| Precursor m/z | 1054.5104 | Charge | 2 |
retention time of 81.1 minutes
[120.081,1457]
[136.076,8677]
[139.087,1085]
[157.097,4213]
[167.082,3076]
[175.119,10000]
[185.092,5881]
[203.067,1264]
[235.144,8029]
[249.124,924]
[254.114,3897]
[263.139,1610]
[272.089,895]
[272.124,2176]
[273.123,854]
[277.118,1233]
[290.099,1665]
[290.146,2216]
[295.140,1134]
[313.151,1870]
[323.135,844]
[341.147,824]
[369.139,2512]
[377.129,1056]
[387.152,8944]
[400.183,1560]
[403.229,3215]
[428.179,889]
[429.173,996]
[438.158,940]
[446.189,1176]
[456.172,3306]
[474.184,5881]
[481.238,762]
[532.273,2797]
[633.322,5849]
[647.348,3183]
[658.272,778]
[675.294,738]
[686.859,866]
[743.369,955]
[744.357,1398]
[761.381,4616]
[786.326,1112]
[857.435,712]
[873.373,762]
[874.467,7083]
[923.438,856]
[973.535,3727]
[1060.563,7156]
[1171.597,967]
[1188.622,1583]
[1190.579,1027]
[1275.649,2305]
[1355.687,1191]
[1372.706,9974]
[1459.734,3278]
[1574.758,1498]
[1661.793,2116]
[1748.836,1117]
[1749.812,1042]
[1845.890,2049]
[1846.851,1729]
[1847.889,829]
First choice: YVPSSDSPSQSVLQTEIDR (prob. 99%)
Modified residues: none | Precursor error: -0.3 ppm | Explained intensity: 83% | Protein match: FAD:protein FMN transferase (apbE, B4EUU0) | Neutral mass: 2107.006 Da
Peak identities:
| m/z | ion |
|---|---|
| 175.119 | y1 |
| 1372.706 | y12 |
| 387.152 | int. PSSD |
| 136.076 | Y immonium |
| 235.144 | a2 |
| 1060.563 | y9 |
| 874.467 | y7 |
| 185.092 | int. PS |
| 474.184 | int. PSSDS |
| 633.322 | y5 |
| 761.381 | y6 |
| 157.097 | int. PS-CO |
| 254.114 | int. PSS-H2O |
| 973.535 | y8 |
| 1459.734 | y13 |
| 403.229 | y3 |
| 167.082 | int. PS-H2O |
| 532.273 | y4 |
| 1275.649 | y11 |
| 290.146 | y2 |
| 272.124 | int. PSS |
| 1661.793 | y15 |
| 1845.890 | y17 |
| 313.151 | int. PSQ |
| 290.099 | int. SSD |
| 263.139 | b2 |
| 1188.622 | y10 |
| 400.183 | int. SPSQ |
| 1574.758 | y14 |
| 744.357 | y6-NH3 |
| 203.067 | int. SD |
| 1355.687 | y12-NH3 |
| 295.140 | int. PSQ-H2O |
| 1748.836 | y16 |
| 377.129 | int. SSDS |
| 1171.597 | y10-NH3 |
| 743.369 | y6-H2O |
| 272.089 | int. SSD-H2O |
| 686.859 | y12^2+ |
| 923.438 | y17^2+ |
| 273.123 | y2-NH3 |
| 857.435 | y7-NH3 |

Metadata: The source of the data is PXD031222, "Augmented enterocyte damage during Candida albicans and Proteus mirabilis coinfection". Organisms in this study: Candida albicans and Proteus mirabilis HI4320. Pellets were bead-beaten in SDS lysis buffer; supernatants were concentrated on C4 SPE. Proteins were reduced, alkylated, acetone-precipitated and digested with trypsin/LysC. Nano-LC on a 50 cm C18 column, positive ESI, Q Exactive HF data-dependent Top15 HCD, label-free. Recorded for this sample: strain: HI4320; medium: KBM cell culture medium; treatment: none (unconditioned medium); time: 5 h. The proteins had been digested by trypsin. Instrument | Q Exactive HF.